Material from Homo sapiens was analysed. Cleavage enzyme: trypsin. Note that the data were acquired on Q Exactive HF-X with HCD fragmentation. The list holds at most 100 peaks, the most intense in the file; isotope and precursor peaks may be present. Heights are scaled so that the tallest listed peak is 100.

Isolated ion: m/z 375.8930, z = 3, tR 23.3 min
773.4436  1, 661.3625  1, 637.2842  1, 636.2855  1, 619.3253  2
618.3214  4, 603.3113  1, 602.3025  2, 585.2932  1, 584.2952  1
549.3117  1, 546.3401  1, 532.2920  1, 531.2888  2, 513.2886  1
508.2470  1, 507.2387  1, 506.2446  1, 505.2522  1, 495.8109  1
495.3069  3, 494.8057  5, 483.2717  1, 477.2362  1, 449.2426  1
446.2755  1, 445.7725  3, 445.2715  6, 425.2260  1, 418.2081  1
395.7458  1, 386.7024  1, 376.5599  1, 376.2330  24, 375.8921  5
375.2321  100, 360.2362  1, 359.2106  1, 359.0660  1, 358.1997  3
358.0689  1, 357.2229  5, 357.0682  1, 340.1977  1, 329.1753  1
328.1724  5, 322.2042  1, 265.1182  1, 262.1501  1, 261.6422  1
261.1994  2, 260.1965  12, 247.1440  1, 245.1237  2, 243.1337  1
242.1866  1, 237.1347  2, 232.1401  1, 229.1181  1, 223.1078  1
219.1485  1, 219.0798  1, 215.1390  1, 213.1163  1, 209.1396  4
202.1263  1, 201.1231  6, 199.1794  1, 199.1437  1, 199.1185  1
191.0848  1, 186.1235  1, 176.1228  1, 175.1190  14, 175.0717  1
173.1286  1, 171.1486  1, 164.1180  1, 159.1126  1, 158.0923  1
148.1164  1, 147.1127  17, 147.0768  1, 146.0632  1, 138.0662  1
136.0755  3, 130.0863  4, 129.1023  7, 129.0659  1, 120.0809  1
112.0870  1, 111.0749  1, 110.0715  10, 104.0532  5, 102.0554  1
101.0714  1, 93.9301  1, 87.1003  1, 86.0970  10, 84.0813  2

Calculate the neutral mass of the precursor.
With 1.00728 as the proton mass, (m/z − 1.00728) × 3 = 1124.657 Da.

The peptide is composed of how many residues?
It has 9 residues.

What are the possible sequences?
HVVFIAQRR
Confidence: 0.98

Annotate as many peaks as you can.
86.0970 is Imm-L/I; 87.1003 is Imm-L/I+i; 101.0714 is Imm-Q; 110.0715 is Imm-H; 111.0749 is Imm-H+i; 112.0870 is Imm-R-NH3; 120.0809 is Imm-F; 158.0923 is y_1-NH3; 175.1190 is y_1; 176.1228 is y_1+i; 209.1396 is a_2; 237.1347 is b_2; 322.2042 is y_5²⁺; 375.8921 is prec³⁺; 445.2715 is y_7²⁺; 445.7725 is y_7²⁺+i; 446.2755 is y_7²⁺+2i; 483.2717 is b_4; 494.8057 is y_8²⁺; 495.3069 is y_8²⁺+i; 495.8109 is y_8²⁺+2i; 513.2886 is y_4-NH3; 773.4436 is y_6-NH3
Likely also present: NRGPPPSWGR, 3+, precursor 375.20. Ions: 232.1401 is y_2; 328.1724 is b_3; 425.2260 is b_4; 505.2522 is y_4; 602.3025 is y_5